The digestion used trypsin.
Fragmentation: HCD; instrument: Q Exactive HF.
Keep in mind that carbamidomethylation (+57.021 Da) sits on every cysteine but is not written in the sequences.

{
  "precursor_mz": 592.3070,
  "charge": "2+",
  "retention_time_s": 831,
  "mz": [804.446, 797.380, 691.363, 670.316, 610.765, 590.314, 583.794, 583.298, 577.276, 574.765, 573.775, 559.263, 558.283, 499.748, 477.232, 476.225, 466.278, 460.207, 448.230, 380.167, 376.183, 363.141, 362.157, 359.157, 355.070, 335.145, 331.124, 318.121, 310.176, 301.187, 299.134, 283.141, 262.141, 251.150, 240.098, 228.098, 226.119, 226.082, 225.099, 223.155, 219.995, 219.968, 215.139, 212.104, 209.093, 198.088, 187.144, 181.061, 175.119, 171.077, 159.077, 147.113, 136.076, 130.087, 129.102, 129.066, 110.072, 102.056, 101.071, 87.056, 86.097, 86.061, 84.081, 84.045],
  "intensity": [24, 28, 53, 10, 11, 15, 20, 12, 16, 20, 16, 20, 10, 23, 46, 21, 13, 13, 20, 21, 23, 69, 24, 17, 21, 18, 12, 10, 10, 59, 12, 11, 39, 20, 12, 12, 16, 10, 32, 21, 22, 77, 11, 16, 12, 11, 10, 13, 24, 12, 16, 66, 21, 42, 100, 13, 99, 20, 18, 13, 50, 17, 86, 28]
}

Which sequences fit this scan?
{"QNHITITNDK": 0.99}

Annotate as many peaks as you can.
84.045: imm(Q-NH3)
84.081: imm(K-NH3)
86.097: imm(L/I)
87.056: imm(N)
101.071: a_1+
110.072: imm(H)
129.102: y_1-H2O+
130.087: y_1-NH3+
147.113: y_1+
187.144: internal-IT-CO
215.139: internal-IT
223.155: internal-HI-CO
225.099: b_2-H2O+
226.082: b_2-NH3+
251.150: internal-HI
262.141: y_2+
331.124: internal-TND
359.157: y_3-NH3+
362.157: b_3-H2O+
363.141: b_3-NH3+
376.183: y_3+
380.167: b_3+
460.207: y_4-NH3+
476.225: b_4-NH3+
477.232: y_4+
577.276: b_5-NH3+
583.298: p-H2O++
583.794: p-NH3++
590.314: y_5+
691.363: y_6+
804.446: y_7+